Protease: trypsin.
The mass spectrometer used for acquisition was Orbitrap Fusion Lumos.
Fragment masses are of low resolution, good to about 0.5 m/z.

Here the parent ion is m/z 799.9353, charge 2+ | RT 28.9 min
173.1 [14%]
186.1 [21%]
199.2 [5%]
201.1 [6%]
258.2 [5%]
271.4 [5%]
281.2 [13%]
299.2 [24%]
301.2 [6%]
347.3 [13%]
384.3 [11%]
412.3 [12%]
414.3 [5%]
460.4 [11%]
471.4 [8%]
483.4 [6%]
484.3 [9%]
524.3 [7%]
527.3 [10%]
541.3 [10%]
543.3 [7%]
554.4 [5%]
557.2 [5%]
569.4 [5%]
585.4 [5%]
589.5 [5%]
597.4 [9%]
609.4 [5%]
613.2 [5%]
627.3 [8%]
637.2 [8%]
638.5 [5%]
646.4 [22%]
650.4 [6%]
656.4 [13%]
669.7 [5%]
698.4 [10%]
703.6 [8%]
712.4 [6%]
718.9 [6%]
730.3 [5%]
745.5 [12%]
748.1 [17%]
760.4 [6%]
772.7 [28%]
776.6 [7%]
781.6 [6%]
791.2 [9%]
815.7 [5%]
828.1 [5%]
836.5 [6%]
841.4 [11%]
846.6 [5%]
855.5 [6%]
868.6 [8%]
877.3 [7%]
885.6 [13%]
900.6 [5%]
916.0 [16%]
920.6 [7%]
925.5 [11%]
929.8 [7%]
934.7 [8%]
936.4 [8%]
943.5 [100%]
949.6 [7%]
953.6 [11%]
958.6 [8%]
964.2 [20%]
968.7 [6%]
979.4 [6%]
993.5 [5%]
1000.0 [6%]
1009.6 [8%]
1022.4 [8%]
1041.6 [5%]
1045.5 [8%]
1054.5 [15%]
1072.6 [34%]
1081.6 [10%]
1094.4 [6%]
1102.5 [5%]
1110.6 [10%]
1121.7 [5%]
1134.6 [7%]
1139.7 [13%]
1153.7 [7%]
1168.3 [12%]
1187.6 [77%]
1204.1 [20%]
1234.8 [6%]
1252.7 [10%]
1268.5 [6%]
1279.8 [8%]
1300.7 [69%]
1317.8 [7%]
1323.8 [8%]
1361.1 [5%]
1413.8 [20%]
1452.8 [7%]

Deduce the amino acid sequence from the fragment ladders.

The precursor, m/z 799.9353 with charge state 2+, has neutral mass 1597.856 Da.

The y ladder begins at 19.018 (water plus a proton) and is read from the C-terminus:
y(n) 347.3: +328.3 = an open gap
y(n) 460.4: +113.1 = L/I
y(n) 589.5: +129.1 = E
y(n) 646.4: +56.9 = G
y(n) 745.5: +99.1 = V
y(n) 846.6: +101.1 = T
y(n) 943.5: +96.9 = P
y(n) 1072.6: +129.1 = E
y(n) 1187.6: +115.0 = D
y(n) 1300.7: +113.1 = L/I
y(n) 1413.8: +113.1 = L/I
End of the y ladder to MH+: 185.1 = tentatively A + N, or G + K/Q, order unknown

For the b series, read from the N-terminus and start from a proton (1.007):
b2 186.1: +185.1 = tentatively A + N, or G + K/Q, order unknown
b3 299.2: +113.1 = L/I
b4 412.3: +113.1 = L/I
b5 527.3: +115.0 = D
b6 656.4: +129.1 = E
b(n) 953.6: +297.2 = tentatively C(+57.02) + H, order unknown
b(n) 1139.7: +186.1 = tentatively W, or A + D, or E + G, or S + V, order unknown
b(n) 1252.7: +113.0 = L/I
b(n) 1323.8: +71.1 = A
b(n) 1452.8: +129.0 = E
(MH+ - H2O) less the final b ion: 128.1 = K/Q

Reading, N- to C-terminus: [185.1]LLDEPTVGELAE(K/Q) (unresolved stretches are given as masses). Each L may be isoleucine.

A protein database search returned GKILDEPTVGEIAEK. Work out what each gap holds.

Gap 185.1 -> GK (185.116)
The whole peptide comes to 1597.856 Da, against 1597.856 measured.

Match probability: 99%
Fragment annotation:
186.1: b(2)+
258.2: y(2)-H2O+
271.4: a(3)+
281.2: b(3)-H2O+
299.2: b(3)+
347.3: y(3)+
384.3: a(4)+
412.3: b(4)+
460.4: y(4)+
527.3: b(5)+
589.5: y(5)+
646.4: y(6)+
656.4: b(6)+
698.4: y(13)-H2O++
745.5: y(7)+
791.2: precursor-H2O++
836.5: b(8)-H2O+
846.6: y(8)+
925.5: y(9)-H2O+ or a(9)+
943.5: y(9)+
953.6: b(9)+
993.5: b(10)-NH3+
1054.5: y(10)-H2O+
1072.6: y(10)+
1139.7: b(11)+
1187.6: y(11)+
1252.7: b(12)+
1300.7: y(12)+
1323.8: b(13)+
1413.8: y(13)+
1452.8: b(14)+